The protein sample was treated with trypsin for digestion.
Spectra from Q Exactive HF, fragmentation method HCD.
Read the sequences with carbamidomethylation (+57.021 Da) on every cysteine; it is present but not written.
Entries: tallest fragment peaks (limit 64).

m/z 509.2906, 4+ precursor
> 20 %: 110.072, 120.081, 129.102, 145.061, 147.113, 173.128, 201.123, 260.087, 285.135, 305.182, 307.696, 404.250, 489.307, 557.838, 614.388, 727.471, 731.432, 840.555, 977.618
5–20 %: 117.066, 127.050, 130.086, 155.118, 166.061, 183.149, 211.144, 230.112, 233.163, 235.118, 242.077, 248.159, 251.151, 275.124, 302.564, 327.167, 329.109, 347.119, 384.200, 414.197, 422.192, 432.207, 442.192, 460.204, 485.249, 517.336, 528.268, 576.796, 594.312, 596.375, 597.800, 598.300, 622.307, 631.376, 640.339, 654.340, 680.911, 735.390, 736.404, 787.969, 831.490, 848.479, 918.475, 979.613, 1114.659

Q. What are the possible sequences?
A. LSGDSLTVFHHILPLVGTK [99%]

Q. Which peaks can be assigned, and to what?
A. [(110.072, "H immonium"), (117.066, "internal SG-CO"), (120.081, "F immonium"), (127.050, "internal SG-H2O"), (129.102, "y1-H2O"), (130.086, "y1-NH3"), (145.061, "internal SG"), (147.113, "y1"), (173.128, "a2"), (183.149, "internal LP-CO"), (201.123, "b2"), (211.144, "internal LP"), (242.077, "internal SGD-H2O"), (248.159, "y2"), (251.151, "internal HI"), (260.087, "internal SGD"), (275.124, "internal HH"), (285.135, "internal FH"), (305.182, "y3"), (307.696, "y6 2+"), (347.119, "internal SGDS"), (384.200, "internal VFH"), (404.250, "y4"), (422.192, "internal FHH"), (432.207, "a5"), (442.192, "b5-H2O"), (460.204, "b5"), (485.249, "internal TVFH"), (489.307, "y9 2+"), (517.336, "y5"), (557.838, "y10 2+"), (596.375, "y6-H2O"), (597.800, "b11 2+"), (598.300, "b11 2+ iso1"), (614.388, "y6"), (631.376, "y11 2+"), (654.340, "b12 2+"), (680.911, "y12 2+"), (727.471, "y7"), (731.432, "y13 2+"), (787.969, "y14 2+"), (831.490, "y15 2+"), (840.555, "y8"), (977.618, "y9")]

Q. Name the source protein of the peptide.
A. Vitellogenin domain-containing protein (GEV33_012923, A0A8J6H863), residues 1785 to 1803; number of other genes with the same peptide: 1.

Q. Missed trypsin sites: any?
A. No missed sites.

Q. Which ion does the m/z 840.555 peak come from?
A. m/z 840.555, ion y8, the last 8 residues (ILPLVGTK), charge 1+.

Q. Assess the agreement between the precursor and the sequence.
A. m/z (calc) = 509.2900; error = +1.1 ppm.